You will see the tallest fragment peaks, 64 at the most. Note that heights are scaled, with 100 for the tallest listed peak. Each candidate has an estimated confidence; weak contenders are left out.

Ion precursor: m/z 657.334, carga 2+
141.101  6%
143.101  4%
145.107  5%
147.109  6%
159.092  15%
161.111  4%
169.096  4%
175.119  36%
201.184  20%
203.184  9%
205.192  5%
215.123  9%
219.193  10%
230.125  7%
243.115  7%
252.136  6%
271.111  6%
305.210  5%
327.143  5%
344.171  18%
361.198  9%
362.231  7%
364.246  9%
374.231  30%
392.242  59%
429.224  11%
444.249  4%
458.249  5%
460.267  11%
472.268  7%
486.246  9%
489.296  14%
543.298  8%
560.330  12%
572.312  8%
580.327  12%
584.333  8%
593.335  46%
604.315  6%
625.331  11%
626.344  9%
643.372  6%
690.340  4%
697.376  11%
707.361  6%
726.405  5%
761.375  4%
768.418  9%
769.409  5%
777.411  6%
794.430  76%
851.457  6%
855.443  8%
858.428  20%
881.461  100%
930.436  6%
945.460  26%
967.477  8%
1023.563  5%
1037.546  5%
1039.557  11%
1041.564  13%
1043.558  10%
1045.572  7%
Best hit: (+304.21)-SPAM(+15.99)M(+15.99)VWR
Conf.: near certain
Mods: an iTRAQ 8-plex tag on the N-terminus, oxidation on M4 and oxidation on M5 | Elemental formula: C50[13C]7H92N15[15N]O15S2 | Theoretical neutral mass: 1312.6575 Da | Matched intensity: 29% | Bond coverage: 7 of 7 | Species: Phaeodactylum tricornutum | Observed mass: 1312.653 Da
Peaks accounted for: immonium W = 159.09 | y1 = 175.12 | cleaved tag = 305.21 | y2-NH3 = 344.17 | y2 = 361.20 | a1 = 364.25 | b1 = 392.24 | y3 = 460.27 | b2 = 489.30 | y4-CH4SO = 543.30 | b3 = 560.33 | precursor-CH4SO^2 = 625.33 | b4-CH4SO = 643.37 | y5-CH4SO = 690.34 | b4 = 707.36 | y6-CH4SO = 761.38 | y7-CH4SO = 858.43

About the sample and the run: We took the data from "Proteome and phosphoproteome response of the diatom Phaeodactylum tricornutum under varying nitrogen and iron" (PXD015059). The sample was prepared from Phaeodactylum tricornutum. Experimental condition: material: cells. Protease used: trypsin. MS instrument: LTQ Orbitrap Velos.